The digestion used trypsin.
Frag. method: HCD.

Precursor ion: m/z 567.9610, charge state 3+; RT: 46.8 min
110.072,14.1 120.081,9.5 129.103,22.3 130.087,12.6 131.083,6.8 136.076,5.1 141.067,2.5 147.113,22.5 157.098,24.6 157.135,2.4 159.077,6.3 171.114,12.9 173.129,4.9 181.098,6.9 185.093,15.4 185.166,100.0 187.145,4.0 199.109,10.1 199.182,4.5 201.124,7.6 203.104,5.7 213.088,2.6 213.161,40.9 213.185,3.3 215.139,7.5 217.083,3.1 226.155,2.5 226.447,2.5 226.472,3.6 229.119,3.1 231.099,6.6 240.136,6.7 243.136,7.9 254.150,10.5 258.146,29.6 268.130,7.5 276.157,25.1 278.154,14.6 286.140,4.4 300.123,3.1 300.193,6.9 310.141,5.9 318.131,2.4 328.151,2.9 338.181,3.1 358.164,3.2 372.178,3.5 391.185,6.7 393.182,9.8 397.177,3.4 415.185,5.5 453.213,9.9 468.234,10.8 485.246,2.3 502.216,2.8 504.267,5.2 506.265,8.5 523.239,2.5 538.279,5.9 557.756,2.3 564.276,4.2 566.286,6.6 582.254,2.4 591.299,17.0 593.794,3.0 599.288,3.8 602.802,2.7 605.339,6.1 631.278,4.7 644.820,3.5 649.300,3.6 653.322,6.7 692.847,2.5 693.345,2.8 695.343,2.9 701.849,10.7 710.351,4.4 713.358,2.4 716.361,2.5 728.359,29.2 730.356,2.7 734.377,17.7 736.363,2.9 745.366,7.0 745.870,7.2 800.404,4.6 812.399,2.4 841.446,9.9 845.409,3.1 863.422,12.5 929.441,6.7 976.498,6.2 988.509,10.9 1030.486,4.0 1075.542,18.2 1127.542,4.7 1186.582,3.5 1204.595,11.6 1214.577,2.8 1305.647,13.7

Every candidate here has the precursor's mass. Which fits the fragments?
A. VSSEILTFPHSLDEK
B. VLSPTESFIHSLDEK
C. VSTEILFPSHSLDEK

(B)

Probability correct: 99%
Fragment assignments:
- 110.07: imm. H
- 120.08: imm. F
- 129.10: y1-18
- 130.09: y1-17
- 147.11: y1
- 157.10: internal-SP-28
- 171.11: internal-PT-28
- 173.13: internal-LS-28
- 181.10: internal-PT-18
- 185.09: internal-SP
- 185.17: a2
- 199.11: internal-PT
- 201.12: internal-LS
- 203.10: internal-TE-28
- 213.09: internal-TE-18
- 213.16: b2
- 217.08: internal-ES
- 229.12: internal-LD
- 231.10: internal-TE
- 258.15: y2-18
- 268.13: internal-SPT-18
- 276.16: y2
- 286.14: internal-SPT
- 300.12: internal-TES-18
- 300.19: b3
- 310.14: internal-PTE-18
- 318.13: internal-TES
- 328.15: internal-PTE
- 338.18: internal-IHS
- 358.16: internal-LDE
- 391.19: y3
- 415.19: internal-SPTE
- 453.21: internal-HSLD
- 468.23: y12^3
- 504.27: y4
- 538.28: y9^2
- 591.30: y5
- 593.79: y10-18^2
- 602.80: y10^2
- 653.32: y11^2
- 692.85: y12-18^2
- 693.35: y12-18^2+i
- 701.85: y12^2
- 710.35: y6-18
- 728.36: y6
- 736.36: y13-18^2
- 745.37: y13^2
- 745.87: y13^2+i
- 841.45: y7
- 988.51: y8
- 1075.54: y9
- 1186.58: y10-18
- 1204.60: y10
- 1305.65: y11
Looks chimeric with: GTLEEVIDMK (2+, m/z 567.79): b2 159.08, y2 278.15, y3 393.18, y4 506.27, y5 605.34, y6 734.38, y7 863.42